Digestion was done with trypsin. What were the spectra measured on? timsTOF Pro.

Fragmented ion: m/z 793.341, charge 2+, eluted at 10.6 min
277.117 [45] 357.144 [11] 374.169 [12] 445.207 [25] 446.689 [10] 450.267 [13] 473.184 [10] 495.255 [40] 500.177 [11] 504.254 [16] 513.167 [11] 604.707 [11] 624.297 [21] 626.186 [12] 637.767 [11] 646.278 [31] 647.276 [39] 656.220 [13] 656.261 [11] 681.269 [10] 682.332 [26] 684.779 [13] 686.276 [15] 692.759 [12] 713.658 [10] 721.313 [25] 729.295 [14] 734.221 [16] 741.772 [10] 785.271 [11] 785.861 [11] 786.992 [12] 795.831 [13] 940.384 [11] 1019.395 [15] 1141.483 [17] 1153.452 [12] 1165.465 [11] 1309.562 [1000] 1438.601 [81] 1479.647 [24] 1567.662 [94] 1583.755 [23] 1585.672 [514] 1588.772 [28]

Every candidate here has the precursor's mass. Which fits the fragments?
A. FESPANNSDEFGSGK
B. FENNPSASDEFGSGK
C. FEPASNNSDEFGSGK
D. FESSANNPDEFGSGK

C

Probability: 99%
Ions assigned: 277.117 is b2, 374.169 is b3, 445.207 is b4, 495.255 is y5, 624.297 is y6, 646.278 is b6, 721.313 is y7-18, 940.384 is y9, 1141.483 is y11, 1309.562 is y13, 1438.601 is y14, 1585.672 is precursor